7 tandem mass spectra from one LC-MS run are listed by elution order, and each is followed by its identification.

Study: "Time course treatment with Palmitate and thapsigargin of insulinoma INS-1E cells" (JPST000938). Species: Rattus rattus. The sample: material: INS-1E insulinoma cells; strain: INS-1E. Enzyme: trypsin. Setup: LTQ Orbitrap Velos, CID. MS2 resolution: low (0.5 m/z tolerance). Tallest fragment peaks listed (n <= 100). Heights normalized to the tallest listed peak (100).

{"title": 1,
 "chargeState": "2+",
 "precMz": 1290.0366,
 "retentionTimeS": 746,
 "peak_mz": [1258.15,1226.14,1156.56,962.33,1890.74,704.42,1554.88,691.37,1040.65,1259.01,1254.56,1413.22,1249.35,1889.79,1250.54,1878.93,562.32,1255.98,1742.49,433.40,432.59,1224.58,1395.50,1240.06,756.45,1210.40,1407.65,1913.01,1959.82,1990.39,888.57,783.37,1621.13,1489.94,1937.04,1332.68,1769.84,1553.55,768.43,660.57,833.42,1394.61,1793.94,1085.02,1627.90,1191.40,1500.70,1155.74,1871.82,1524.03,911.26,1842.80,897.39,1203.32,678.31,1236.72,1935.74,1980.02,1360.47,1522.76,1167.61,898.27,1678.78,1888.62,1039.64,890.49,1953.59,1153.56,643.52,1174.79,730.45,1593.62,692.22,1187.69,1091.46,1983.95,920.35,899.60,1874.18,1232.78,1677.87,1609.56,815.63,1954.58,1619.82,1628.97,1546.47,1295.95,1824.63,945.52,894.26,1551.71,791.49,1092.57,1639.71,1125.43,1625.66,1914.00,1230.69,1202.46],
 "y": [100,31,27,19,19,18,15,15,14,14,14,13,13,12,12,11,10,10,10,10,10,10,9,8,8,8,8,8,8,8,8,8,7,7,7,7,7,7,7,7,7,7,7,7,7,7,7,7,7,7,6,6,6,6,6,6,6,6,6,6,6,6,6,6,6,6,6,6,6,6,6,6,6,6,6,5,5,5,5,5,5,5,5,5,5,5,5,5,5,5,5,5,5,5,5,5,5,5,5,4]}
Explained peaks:
m/z 768.43: y6+
m/z 897.39: y7+ +E
m/z 1888.62: y15+
m/z 433.40: b1+ +(itraq8)-Q
m/z 562.32: b2+ +E
m/z 691.37: b3+ +E
m/z 1039.64: b6+ +M(ox)NS
m/z 1167.61: b7+ +Q
m/z 1553.55: b10+ +QEE
m/z 1394.61: y11-H2O+
m/z 1395.50: y11-NH3+
m/z 1609.56: y13-H2O+
m/z 1407.65: b9-NH3+
m/z 692.22: b3+ isotope
ID: (itraq8)-QEEM(ox)NSQQEEEEM(ox)ETDTR, 90%
Monoisotopic mass: 2578.0590 Da
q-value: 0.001

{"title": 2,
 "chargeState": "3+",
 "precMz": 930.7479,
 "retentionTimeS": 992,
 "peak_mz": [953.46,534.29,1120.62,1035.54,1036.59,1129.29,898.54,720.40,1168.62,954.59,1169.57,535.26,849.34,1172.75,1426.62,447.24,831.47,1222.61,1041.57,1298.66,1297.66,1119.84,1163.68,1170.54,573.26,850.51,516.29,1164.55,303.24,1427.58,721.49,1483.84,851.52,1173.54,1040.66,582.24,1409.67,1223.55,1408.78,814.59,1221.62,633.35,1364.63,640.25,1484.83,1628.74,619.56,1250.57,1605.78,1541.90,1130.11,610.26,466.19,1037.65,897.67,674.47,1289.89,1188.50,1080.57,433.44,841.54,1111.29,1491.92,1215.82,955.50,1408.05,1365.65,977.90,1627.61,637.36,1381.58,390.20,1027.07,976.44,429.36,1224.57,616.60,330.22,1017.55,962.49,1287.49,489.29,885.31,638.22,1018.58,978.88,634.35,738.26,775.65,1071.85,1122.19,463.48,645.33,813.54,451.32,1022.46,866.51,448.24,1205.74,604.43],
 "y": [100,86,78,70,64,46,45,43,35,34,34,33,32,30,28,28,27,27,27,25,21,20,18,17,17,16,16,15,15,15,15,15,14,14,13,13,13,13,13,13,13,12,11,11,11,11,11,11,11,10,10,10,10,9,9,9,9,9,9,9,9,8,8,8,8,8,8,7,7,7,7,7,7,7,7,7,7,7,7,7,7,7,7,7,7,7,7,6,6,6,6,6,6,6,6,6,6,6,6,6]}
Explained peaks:
m/z 303.24: y2+ +QR
m/z 390.20: y3+ +S
m/z 447.24: y4+ +G
m/z 534.29: y5+ +S
m/z 633.35: y6+ +V
m/z 720.40: y7+ +S
m/z 849.34: y8+ +E
m/z 1035.54: y10+ +GE
m/z 1250.57: y12+ +SQ
m/z 1364.63: y14+ +GG
m/z 610.26: b3+ +(itraq8)-GTM(ox)
m/z 953.46: b6+ +DDI
m/z 1040.66: b7+ +S
m/z 1168.62: b8+ +Q
m/z 1297.66: b9+ +E
m/z 1426.62: b10+ +E
m/z 1627.61: b13+ +GGS
m/z 814.59: b13++
m/z 1129.29: b19++
m/z 1172.75: b20++ +S
m/z 516.29: y5-H2O+
m/z 831.47: y8-H2O+
m/z 1017.55: y10-H2O+
m/z 645.33: y13-H2O++
m/z 1022.46: b7-H2O+
m/z 1409.67: b10-NH3+
m/z 962.49: b16-H2O++
m/z 1027.07: b17-H2O++
m/z 1163.68: y11+ or b20-H2O++
m/z 448.24: y4+ isotope
m/z 535.26: y5+ isotope
m/z 634.35: y6+ isotope
m/z 721.49: y7+ isotope
m/z 850.51: y8+ isotope
m/z 954.59: b6+ isotope
m/z 1365.65: y14+ isotope
m/z 1427.58: b10+ isotope
ID: (itraq8)-GTM(ox)DDISQEEGGSQGEESVSGSQR, 99%
Monoisotopic mass: 2789.2200 Da
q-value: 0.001

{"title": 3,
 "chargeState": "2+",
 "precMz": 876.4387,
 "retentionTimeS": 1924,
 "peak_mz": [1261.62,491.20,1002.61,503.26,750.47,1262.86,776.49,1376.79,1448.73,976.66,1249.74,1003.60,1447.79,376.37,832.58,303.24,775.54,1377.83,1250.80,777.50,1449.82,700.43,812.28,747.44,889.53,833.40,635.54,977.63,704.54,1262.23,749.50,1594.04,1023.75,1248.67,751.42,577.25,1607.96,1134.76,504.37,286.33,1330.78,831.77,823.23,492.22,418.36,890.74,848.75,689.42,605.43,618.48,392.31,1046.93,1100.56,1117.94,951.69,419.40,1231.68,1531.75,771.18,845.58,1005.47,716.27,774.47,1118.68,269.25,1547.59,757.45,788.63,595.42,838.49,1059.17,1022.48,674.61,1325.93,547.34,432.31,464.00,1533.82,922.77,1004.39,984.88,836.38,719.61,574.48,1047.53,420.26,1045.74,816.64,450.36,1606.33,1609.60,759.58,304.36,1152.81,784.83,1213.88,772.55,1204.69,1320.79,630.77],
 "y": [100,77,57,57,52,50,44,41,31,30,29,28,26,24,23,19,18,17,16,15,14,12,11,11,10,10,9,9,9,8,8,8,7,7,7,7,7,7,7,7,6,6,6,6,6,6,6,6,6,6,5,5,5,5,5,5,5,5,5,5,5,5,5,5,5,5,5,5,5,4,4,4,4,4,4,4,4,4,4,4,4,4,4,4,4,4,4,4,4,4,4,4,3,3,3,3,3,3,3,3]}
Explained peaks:
m/z 303.24: y2+ +QR
m/z 432.31: y3+ +E
m/z 503.26: y4+ +A
m/z 618.48: y5+ +D
m/z 689.42: y6+ +A
m/z 776.49: y7+ +S
m/z 889.53: y8+ +I
m/z 1002.61: y9+ +L
m/z 1204.69: y11+ +SD
m/z 1261.62: y12+ +G
m/z 1376.79: y13+ +D
m/z 376.37: b1+ +(itraq8)-A
m/z 491.20: b2+ +D
m/z 635.54: b4+ +GS
m/z 750.47: b5+ +D
m/z 976.66: b7+ +LI
m/z 1134.76: b9+ +SA
m/z 1249.74: b10+ +D
m/z 1320.79: b11+ +A
m/z 1449.82: b12+ +E
m/z 286.33: y2-NH3+
m/z 845.58: b6-H2O+
m/z 1045.74: b8-H2O+
m/z 1231.68: b10-H2O+
m/z 492.22: b2+ isotope
m/z 504.37: y4+ isotope
m/z 751.42: b5+ isotope
m/z 777.50: y7+ isotope
m/z 977.63: b7+ isotope
m/z 1003.60: y9+ isotope
m/z 1250.80: b10+ isotope
m/z 1377.83: y13+ isotope
ID: (itraq8)-ADGSDLISADAEQR, 99%
Monoisotopic mass: 1750.8640 Da
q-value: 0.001

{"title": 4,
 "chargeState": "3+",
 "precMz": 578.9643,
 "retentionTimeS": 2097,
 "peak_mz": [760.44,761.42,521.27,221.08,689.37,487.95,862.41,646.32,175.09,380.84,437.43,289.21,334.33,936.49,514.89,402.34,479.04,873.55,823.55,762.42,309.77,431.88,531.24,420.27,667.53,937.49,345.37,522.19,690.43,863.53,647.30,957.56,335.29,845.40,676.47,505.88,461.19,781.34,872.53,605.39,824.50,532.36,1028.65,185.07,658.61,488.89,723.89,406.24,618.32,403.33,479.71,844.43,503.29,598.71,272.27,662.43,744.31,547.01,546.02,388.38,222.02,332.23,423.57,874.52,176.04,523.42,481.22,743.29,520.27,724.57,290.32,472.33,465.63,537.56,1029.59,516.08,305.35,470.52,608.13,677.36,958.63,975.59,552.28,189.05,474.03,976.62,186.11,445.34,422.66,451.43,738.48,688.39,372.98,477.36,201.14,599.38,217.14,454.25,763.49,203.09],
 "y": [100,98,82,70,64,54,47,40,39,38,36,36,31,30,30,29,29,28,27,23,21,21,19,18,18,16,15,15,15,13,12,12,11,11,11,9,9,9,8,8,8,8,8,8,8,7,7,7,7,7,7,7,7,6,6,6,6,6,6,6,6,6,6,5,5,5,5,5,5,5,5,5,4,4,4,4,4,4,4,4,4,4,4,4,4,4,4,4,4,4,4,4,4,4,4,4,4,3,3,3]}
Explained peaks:
m/z 175.09: y1+ +R
m/z 289.21: y2+ +N
m/z 402.34: y3+ +I
m/z 531.24: y4+ +E
m/z 646.32: y5+ +D
m/z 862.41: y7+ +TD
m/z 431.88: y7++
m/z 406.24: b1+ +(itraq8)-T
m/z 521.27: b2+ +D
m/z 618.32: b3+ +P
m/z 309.77: b3++
m/z 689.37: b4+ +A
m/z 345.37: b4++
m/z 760.44: b5+ +A
m/z 873.55: b6+ +L
m/z 437.43: b6++
m/z 487.95: b7++ +T
m/z 667.53: b10++ +DDE
m/z 723.89: b11++ +I
m/z 781.34: b12++ +N
m/z 845.40: y7-NH3+
m/z 514.89: y9-H2O++
m/z 503.29: b2-H2O+
m/z 380.84: b5++ or y6++
m/z 403.33: y3+ isotope
m/z 522.19: b2+ isotope
m/z 532.36: y4+ isotope
m/z 647.30: y5+ isotope
m/z 690.43: b4+ isotope
m/z 863.53: y7+ isotope
m/z 874.52: b6+ isotope
ID: (itraq8)-TDPAALTDDEINR, 99%
Monoisotopic mass: 1733.8739 Da
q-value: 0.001

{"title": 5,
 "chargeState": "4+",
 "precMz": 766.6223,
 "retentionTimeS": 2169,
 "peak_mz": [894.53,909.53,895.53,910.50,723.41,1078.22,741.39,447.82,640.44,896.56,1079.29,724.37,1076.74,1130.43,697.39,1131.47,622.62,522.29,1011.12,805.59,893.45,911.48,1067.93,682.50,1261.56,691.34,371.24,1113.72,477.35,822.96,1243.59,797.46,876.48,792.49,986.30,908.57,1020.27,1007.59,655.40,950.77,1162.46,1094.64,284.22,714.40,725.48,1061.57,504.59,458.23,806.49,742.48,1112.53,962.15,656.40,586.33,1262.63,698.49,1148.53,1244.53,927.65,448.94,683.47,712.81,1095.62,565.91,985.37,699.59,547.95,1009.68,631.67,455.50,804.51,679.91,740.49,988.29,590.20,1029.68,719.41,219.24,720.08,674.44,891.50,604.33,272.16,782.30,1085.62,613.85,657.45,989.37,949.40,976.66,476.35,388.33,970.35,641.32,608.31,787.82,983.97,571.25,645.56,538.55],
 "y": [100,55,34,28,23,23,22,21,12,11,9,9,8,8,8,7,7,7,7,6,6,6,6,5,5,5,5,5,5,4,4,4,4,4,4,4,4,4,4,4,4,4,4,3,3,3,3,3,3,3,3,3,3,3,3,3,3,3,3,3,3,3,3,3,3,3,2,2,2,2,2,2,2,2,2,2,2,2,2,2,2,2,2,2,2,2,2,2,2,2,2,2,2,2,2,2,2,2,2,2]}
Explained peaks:
m/z 682.50: y3+ +C(cam)K(itraq8)A
m/z 797.46: y4+ +D
m/z 894.53: y5+ +P
m/z 447.82: y5++
m/z 1007.59: y6+ +L
m/z 1094.64: y7+ +S
m/z 1078.22: y18++
m/z 1113.72: y19++ +A
m/z 477.35: b2+ +(itraq8)-GD
m/z 640.44: b3+ +Y
m/z 741.39: b4+ +T
m/z 909.53: b6+ +PA
m/z 876.48: y5-H2O+
m/z 723.41: b4-H2O+
m/z 891.50: b6-H2O+
m/z 1076.74: b19-H2O++
m/z 641.32: b3+ isotope
m/z 683.47: y3+ isotope
m/z 724.37: b4-H2O+ isotope
m/z 742.48: b4+ isotope
m/z 895.53: y5+ isotope
m/z 910.50: b6+ isotope
m/z 1095.62: y7+ isotope
ID: (itraq8)-GDYTPAPGTDSSQSSDVSLPDC(cam)K(itraq8)A, 99%
Monoisotopic mass: 3062.4600 Da
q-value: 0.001

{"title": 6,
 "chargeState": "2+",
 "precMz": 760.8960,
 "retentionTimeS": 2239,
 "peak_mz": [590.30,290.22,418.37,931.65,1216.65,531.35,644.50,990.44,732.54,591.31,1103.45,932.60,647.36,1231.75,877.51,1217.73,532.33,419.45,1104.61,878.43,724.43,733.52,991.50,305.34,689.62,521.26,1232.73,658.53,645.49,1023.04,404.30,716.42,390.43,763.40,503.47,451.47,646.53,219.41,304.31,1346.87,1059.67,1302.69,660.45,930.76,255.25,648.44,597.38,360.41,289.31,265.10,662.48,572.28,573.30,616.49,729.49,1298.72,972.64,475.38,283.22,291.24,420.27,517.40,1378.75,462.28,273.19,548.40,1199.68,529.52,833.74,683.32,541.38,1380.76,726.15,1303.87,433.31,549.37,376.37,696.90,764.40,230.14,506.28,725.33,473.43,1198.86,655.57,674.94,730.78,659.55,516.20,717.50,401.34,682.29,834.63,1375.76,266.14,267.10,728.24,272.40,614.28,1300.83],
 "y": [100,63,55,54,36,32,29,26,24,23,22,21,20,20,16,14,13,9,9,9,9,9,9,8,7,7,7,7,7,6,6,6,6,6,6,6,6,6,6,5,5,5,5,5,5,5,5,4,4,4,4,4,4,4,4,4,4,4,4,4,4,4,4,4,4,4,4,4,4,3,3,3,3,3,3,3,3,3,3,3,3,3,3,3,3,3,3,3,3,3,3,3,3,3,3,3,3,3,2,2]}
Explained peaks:
m/z 290.22: y2+ +DR
m/z 462.28: y4+ +GD
m/z 590.30: y6+ +GA
m/z 877.51: y9+ +DGD
m/z 990.44: y10+ +I
m/z 1103.45: y11+ +L
m/z 418.37: b1+ +(itraq8)-L
m/z 531.35: b2+ +L
m/z 644.50: b3+ +I
m/z 931.65: b6+ +DGD
m/z 1059.67: b8+ +GA
m/z 1231.75: b10+ +GD
m/z 1346.87: b11+ +D
m/z 273.19: y2-NH3+
m/z 572.28: y6-H2O+
m/z 390.43: a1+
m/z 503.47: a2+
m/z 616.49: a3+
m/z 419.45: b1+ isotope
m/z 532.33: b2+ isotope
m/z 591.31: y6+ isotope
m/z 645.49: b3+ isotope
m/z 878.43: y9+ isotope
m/z 932.60: b6+ isotope
m/z 991.50: y10+ isotope
m/z 1104.61: y11+ isotope
m/z 1232.73: b10+ isotope
ID: (itraq8)-LLIDGDGAGDDR, 99%
Monoisotopic mass: 1519.7785 Da
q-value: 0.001

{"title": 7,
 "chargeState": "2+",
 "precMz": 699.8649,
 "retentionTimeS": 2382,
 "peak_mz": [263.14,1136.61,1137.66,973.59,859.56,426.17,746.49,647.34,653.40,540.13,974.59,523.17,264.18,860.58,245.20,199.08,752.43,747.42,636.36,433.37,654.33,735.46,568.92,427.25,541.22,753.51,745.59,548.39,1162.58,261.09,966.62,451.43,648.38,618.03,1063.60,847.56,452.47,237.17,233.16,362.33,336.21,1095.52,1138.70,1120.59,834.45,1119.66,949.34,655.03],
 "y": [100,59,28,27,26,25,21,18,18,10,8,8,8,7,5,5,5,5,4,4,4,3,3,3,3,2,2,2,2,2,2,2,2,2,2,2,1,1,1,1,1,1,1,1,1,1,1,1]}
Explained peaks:
m/z 263.14: y2+ +PM(ox)
m/z 426.17: y3+ +Y
m/z 540.13: y4+ +N
m/z 653.40: y5+ +L
m/z 752.43: y6+ +V
m/z 433.37: b1+ +(itraq8)-Q
m/z 647.34: b3+ +DV
m/z 746.49: b4+ +V
m/z 859.56: b5+ +L
m/z 973.59: b6+ +N
m/z 1136.61: b7+ +Y
m/z 245.20: y2-H2O+
m/z 523.17: y4-NH3+
m/z 636.36: y5-NH3+
m/z 735.46: y6-NH3+
m/z 427.25: y3+ isotope
m/z 541.22: y4+ isotope
m/z 648.38: b3+ isotope
m/z 654.33: y5+ isotope
m/z 747.42: b4+ isotope
m/z 753.51: y6+ isotope
m/z 860.58: b5+ isotope
m/z 974.59: b6+ isotope
m/z 1137.66: b7+ isotope
ID: (itraq8)-QDVVLNYPM(ox), 99%
Monoisotopic mass: 1397.7168 Da
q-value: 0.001